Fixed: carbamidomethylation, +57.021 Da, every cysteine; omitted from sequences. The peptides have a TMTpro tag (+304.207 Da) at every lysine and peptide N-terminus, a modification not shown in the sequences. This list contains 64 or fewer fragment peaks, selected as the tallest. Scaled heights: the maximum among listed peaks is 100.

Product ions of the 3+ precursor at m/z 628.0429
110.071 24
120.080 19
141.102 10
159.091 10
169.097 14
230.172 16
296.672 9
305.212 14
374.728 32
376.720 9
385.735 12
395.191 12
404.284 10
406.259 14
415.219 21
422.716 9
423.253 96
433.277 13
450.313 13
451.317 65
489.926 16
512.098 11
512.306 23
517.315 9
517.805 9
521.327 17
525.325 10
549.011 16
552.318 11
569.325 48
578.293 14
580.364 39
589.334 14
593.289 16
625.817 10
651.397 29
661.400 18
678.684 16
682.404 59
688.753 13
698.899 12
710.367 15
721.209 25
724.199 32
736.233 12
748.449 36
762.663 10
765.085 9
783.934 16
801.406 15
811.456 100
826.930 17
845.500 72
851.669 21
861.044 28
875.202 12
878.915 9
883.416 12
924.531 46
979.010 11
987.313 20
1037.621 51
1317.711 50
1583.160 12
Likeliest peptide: TYIELLPPAEK (0.99)
Chemical formula: C76[13C]14H146N14[15N]4O24
Monoisotopic mass: 1881.1108 Da
Backbone bonds with an ion: 10 of 10
Protein's organism: Homo sapiens
What each peak is:
110.071 24 ?
120.080 19 ?
141.102 10 PA-28 internal
159.091 10 ?
169.097 14 PA internal
230.172 16 ?
296.672 9 ?
305.212 14 tag ion
374.728 32 y4^2
376.720 9 ?
385.735 12 ?
395.191 12 PPAE internal
404.284 10 ?
406.259 14 b1
415.219 21 ?
422.716 9 ?
423.253 96 y5^2
433.277 13 ?
450.313 13 ?
451.317 65 y1
489.926 16 ?
512.098 11 ?
512.306 23 ?
517.315 9 ?
517.805 9 ?
521.327 17 ?
525.325 10 ?
549.011 16 ?
552.318 11 ?
569.325 48 b2
578.293 14 ?
580.364 39 y2
589.334 14 ?
593.289 16 ?
625.817 10 ?
651.397 29 y3
661.400 18 ?
678.684 16 ?
682.404 59 b3
688.753 13 ?
698.899 12 ?
710.367 15 ?
721.209 25 ?
724.199 32 ?
736.233 12 ?
748.449 36 y4
762.663 10 ?
765.085 9 ?
783.934 16 ?
801.406 15 ?
811.456 100 b4
826.930 17 ?
845.500 72 y5
851.669 21 ?
861.044 28 ?
875.202 12 ?
878.915 9 ?
883.416 12 ?
924.531 46 b5
979.010 11 ?
987.313 20 ?
1037.621 51 b6
1317.711 50 ?
1583.160 12 ?

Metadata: Sample origin: Homo sapiens. Sample details: run type: fraction series; material: spinal cord tissue; extract: high-pH reversed-phase peptide fraction; fraction: 05. Proteins were subjected to digestion with trypsin. Fragmentation: HCD; instrument: Orbitrap Astral.